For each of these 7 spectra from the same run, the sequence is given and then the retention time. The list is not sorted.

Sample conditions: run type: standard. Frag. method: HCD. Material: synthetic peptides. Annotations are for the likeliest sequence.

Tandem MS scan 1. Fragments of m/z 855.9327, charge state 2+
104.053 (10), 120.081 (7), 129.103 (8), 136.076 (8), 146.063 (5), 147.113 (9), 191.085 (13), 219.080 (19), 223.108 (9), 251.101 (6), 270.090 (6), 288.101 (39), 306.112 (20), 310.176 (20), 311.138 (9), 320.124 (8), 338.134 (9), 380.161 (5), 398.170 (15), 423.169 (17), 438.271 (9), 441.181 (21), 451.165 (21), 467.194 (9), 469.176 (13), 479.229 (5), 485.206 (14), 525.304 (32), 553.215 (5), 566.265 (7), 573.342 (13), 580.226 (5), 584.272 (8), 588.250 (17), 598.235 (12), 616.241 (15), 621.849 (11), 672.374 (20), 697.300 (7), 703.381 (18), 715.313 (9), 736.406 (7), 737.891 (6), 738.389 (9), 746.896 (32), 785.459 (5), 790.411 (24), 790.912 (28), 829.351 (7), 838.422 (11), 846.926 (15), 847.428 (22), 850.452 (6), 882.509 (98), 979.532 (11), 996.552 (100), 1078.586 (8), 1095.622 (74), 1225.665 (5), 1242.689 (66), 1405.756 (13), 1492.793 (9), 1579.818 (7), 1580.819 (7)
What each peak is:
y1 +K 147.113
y2 +Y 310.176
y3 +K 438.271
y4 +S 525.304
y5 +F 672.374
y6 +L 785.459
y7 +P 882.509
y8 +N 996.552
y9 +V 1095.622
y10 +F 1242.689
y10^2+ 621.849
y11 +Y 1405.756
y11^2+ 703.381
y12 +S 1492.793
y12^2+ 746.896
y13 +S 1579.818
y13^2+ 790.411
b2 +MS 219.080
b3 +S 306.112
b4 +Y 469.176
b5 +F 616.241
b6 +V 715.313
b7 +N 829.351
y1-H2O 129.103
y8-NH3 979.532
y9-NH3 1078.586
y10-NH3 1225.665
y12-H2O^2+ 737.891
y12-NH3^2+ 738.389
b3-H2O 288.101
b4-H2O 451.165
b5-H2O 598.235
b6-H2O 697.300
a2 191.085
a4 441.181
a5 588.250
precursor-H2O^2+ 846.926
precursor-NH3^2+ 847.428
int SY-CO 223.108
int SY 251.101
int YF 311.138
int SSY-H2O 320.124
int SSY 338.134
int SYF-H2O 380.161
int SYF 398.170
int SSYF 485.206
int PLFSK 573.342
int PLFSKY 736.406
imm. M 104.053
imm. F 120.081
imm. Y 136.076
y13^2+ M+1 790.912
y13 M+1 1580.819
Candidates, best first: {"MSSYFVNPLFSKYK": "99%"}
Eluted at 43.9 min

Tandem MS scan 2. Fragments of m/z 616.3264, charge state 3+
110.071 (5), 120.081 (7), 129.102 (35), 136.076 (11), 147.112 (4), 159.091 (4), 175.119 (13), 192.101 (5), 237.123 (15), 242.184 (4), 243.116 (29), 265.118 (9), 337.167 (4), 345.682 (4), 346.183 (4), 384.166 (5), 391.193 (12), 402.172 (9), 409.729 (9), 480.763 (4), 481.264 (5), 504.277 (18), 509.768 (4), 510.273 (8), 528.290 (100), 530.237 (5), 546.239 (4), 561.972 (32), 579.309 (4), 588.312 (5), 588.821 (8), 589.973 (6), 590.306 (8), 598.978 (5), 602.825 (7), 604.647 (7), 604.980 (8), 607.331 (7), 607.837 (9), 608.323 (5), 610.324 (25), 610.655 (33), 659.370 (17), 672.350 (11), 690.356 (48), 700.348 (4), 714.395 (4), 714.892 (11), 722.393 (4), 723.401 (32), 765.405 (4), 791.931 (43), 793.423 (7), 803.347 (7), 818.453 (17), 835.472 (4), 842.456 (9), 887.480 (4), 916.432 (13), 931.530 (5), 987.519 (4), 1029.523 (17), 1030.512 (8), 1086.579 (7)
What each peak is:
y1 +R 175.119
y3 +SE 391.193
y4 +I 504.277
y5 +W 690.356
y5^2+ 345.682
y6 +K 818.453
y6^2+ 409.729
y7 +L 931.530
y9^2+ +C[Carbamidomethyl]L 602.825
y10^2+ +L 659.370
y11^2+ +Q 723.401
y12^2+ +H 791.931
y12^3+ 528.290
y13^2+ +T 842.456
y13^3+ 561.972
b2 +YT 265.118
b3 +H 402.172
b4 +Q 530.237
b6 +LC[Carbamidomethyl] 803.347
b7 +L 916.432
b8 +L 1029.523
b9^2+ +K 579.309
b10^2+ +W 672.350
y5-NH3^2+ 337.167
y11-H2O^2+ 714.395
y11-NH3^2+ 714.892
b3-H2O 384.166
a2 237.123
precursor-H2O^3+ 610.324
precursor-NH3^3+ 610.655
int LK 242.184
imm. H 110.071
imm. Y 136.076
imm. W 159.091
Candidates, best first: {"YTHQLC[Carbamidomethyl]LLKWISER": "99%"}
Eluted at 44.0 min

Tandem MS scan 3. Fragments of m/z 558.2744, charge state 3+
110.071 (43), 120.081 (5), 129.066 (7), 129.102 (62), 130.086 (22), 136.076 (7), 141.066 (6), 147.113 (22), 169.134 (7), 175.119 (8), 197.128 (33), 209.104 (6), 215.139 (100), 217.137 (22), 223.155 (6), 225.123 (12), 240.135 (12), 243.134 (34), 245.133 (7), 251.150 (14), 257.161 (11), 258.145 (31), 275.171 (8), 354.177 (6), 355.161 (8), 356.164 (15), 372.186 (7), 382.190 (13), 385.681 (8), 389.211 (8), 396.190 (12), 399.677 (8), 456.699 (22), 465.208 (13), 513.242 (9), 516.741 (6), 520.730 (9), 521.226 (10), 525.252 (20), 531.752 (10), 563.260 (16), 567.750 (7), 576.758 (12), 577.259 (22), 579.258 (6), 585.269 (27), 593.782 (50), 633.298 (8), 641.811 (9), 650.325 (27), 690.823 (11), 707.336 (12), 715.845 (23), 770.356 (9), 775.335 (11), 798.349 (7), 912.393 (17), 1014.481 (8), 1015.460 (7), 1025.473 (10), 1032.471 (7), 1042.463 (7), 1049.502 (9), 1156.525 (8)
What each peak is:
y1 +K 147.113
y2 +Q 275.171
y3 +N 389.211
y8 1049.502
y8^2+ 525.252
y9^2+ +H 593.782
y10^2+ +L 650.325
y11^2+ +M 715.845
b2 +EL 243.134
y1-H2O 129.102
y1-NH3 130.086
y2-H2O 257.161
y2-NH3 258.145
y3-NH3 372.186
y8-NH3 1032.471
y8-NH3^2+ 516.741
y9-NH3^2+ 585.269
y10-NH3^2+ 641.811
y11-NH3^2+ 707.336
b2-H2O 225.123
b3-H2O 356.164
b9-H2O^2+ 577.259
b11-H2O^2+ 690.823
a2 215.139
int HA 209.104
int LM-CO 217.137
int LH-CO 223.155
int LM 245.133
int LH 251.150
int MLH 382.190
imm. H 110.071
Candidates, best first: {"ELMLHARC[Carbamidomethyl]C[Carbamidomethyl]LNQK": "99%"}
Eluted at 23.6 min

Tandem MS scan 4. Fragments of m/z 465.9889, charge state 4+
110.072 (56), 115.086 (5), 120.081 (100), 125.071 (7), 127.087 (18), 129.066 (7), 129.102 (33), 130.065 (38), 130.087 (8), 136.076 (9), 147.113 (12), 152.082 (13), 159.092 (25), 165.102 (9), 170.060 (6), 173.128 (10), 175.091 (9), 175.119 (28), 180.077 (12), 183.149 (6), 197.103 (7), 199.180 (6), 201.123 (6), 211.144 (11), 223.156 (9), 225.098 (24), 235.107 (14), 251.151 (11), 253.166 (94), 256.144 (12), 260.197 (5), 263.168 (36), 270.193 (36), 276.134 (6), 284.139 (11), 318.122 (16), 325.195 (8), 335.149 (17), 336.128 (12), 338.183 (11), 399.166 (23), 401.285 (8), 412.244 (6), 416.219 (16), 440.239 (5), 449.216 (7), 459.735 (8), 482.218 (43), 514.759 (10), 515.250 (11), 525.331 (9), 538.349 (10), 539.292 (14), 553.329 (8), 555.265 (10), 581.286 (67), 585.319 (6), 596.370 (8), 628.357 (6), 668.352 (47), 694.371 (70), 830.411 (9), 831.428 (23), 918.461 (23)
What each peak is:
y1 +R 175.119
y2 +C[Carbamidomethyl] 335.149
y3 +F 482.218
y4 +V 581.286
y5 +L 694.371
y6 +H 831.428
y6^2+ 416.219
y7 +S 918.461
y7^2+ 459.735
b2 +LR 270.193
b4 +PW 553.329
b5 +D 668.352
y2-NH3 318.122
y8-H2O^2+ 514.759
y8-NH3^2+ 515.250
b2-NH3 253.166
b2-NH3^2+ 127.087
a4 525.331
int SH-CO 197.103
int HL-CO 223.156
int SH 225.098
int HL 251.151
int PW-CO 256.144
int FQ 276.134
int PW 284.139
int SHL 338.183
int PWD 399.166
int RPW 440.239
int RPWD 555.265
imm. H 110.072
imm. F 120.081
imm. W 159.092
Candidates, best first: {"LRPWDFQSHLVFC[Carbamidomethyl]R": "99%"}
Eluted at 42.5 min

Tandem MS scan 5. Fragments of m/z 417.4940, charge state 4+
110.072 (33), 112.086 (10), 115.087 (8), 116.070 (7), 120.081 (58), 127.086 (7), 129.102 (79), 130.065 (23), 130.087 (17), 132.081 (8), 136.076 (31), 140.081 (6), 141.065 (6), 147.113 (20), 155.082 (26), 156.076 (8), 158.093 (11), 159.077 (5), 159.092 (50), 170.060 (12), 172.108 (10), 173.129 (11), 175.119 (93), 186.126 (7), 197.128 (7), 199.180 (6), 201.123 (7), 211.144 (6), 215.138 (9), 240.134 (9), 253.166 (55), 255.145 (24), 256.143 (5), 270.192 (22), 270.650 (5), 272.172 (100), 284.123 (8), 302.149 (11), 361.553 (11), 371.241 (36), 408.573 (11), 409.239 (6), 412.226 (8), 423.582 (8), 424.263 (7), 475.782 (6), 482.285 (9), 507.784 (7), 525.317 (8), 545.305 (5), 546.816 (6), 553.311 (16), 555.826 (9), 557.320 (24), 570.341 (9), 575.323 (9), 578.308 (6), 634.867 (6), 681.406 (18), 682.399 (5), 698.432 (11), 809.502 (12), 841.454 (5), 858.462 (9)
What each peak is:
y1 +R 175.119
y2 +P 272.172
y3 +V 371.241
y3^2+ 186.126
y4 +W 557.320
y7 +PGF 858.462
b2 +LR 270.192
b4 +PG 424.263
b5 +E 553.311
b6 +K 681.406
b7 +K 809.502
b10^2+ +PGF 555.826
y1-NH3 158.093
y2-NH3 255.145
y4-NH3^2+ 270.650
b2-NH3 253.166
b2-NH3^2+ 127.086
b10-H2O^2+ 546.816
a5 525.317
int PG 155.082
int VP 197.128
int PGE 284.123
int PGF 302.149
imm. R-NH3 112.086
imm. F 120.081
imm. W 159.092
Candidates, best first: {"LRPGEKKPGFWVPR": "99%"}
Eluted at 25.9 min

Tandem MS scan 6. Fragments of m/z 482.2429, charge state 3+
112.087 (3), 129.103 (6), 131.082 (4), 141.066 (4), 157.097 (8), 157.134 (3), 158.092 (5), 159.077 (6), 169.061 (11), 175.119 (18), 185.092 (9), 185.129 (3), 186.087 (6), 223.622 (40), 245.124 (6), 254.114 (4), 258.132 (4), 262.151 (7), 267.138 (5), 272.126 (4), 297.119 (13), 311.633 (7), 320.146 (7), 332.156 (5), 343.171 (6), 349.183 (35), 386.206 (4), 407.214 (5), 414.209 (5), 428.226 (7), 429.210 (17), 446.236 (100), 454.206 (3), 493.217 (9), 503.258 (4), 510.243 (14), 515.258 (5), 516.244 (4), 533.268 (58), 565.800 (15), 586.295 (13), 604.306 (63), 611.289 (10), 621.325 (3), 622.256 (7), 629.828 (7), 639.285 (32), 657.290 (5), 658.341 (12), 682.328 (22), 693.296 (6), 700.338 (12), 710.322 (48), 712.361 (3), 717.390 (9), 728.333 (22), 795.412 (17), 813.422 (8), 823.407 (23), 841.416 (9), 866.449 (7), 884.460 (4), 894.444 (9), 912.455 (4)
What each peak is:
y1 +R 175.119
y2 +S 262.151
y3 +S 349.183
y4 +P 446.236
y4^2+ 223.622
y5 +S 533.268
y5^2+ 267.138
y6 +A 604.306
y7 +L 717.390
y11^2+ 565.800
y12^2+ +Q 629.828
y13^2+ +G 658.341
b6 657.290
b7 +A 728.333
b8 +L 841.416
b9 +A 912.455
y1-NH3 158.092
y2-NH3 245.124
y3-NH3 332.156
y4-H2O 428.226
y4-NH3 429.210
y5-H2O 515.258
y5-NH3 516.244
y5-H2O^2+ 258.132
y6-H2O 586.295
y8-NH3^2+ 386.206
b2-H2O 169.061
b3-H2O 297.119
b5-H2O 510.243
b6-H2O 639.285
b6-H2O^2+ 320.146
b7-H2O 710.322
b8-H2O 823.407
b9-H2O 894.444
a2 159.077
a7 700.338
a8 813.422
a9 884.460
int SP-CO 157.097
int AL-CO 157.134
int SP 185.092
int AL 185.129
int GQ 186.087
int SPS-H2O 254.114
int SPS 272.126
int GRE 343.171
int GREA 414.209
imm. R-NH3 112.087
Candidates, best first: {"EGQGREALASPSSR": "99%"}
Eluted at 14.6 min

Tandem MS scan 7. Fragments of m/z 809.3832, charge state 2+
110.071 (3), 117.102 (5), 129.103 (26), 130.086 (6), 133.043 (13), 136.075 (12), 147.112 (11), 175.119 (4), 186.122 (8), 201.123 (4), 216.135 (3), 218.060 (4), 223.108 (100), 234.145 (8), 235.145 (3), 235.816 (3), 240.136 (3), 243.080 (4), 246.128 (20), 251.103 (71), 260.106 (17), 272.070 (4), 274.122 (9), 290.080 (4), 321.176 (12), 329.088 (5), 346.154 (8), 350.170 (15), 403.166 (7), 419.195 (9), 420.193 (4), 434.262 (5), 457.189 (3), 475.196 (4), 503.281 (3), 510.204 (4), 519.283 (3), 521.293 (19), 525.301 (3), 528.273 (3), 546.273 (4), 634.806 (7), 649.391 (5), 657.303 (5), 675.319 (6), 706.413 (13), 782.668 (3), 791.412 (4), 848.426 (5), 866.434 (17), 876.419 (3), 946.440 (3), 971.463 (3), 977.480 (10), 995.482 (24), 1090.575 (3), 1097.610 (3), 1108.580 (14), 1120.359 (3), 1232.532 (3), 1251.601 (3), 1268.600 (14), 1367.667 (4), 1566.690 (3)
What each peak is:
y1 +K 147.112
y2 +S 234.145
y3 +S 321.176
y4 +L 434.262
y5 +S 521.293
y6 +K 649.391
y7 +G 706.413
y8 +C[Carbamidomethyl] 866.434
y9 +E 995.482
y10 +I 1108.580
y11 +C[Carbamidomethyl] 1268.600
y11^2+ 634.806
y12 +V 1367.667
b2 +SY 251.103
b3 +V 350.170
b4 +C[Carbamidomethyl] 510.204
y1-H2O 129.103
y1-NH3 130.086
y2-H2O 216.135
y5-H2O 503.281
y8-H2O 848.426
y9-H2O 977.480
y10-H2O 1090.575
y10-NH3^2+ 546.273
y12-H2O^2+ 675.319
a2 223.108
int GK 186.122
int SL 201.123
int C[Carbamidomethyl]G 218.060
int C[Carbamidomethyl]I-CO 246.128
int VC[Carbamidomethyl] 260.106
int EC[Carbamidomethyl]-H2O 272.070
int C[Carbamidomethyl]I 274.122
int EC[Carbamidomethyl] 290.080
int C[Carbamidomethyl]GK 346.154
int C[Carbamidomethyl]IE 403.166
int EC[Carbamidomethyl]GK 475.196
imm. C(cam) 133.043
imm. Y 136.075
Candidates, best first: {"SYVC[Carbamidomethyl]IEC[Carbamidomethyl]GKSLSSK": "99%"}
Eluted at 26.0 min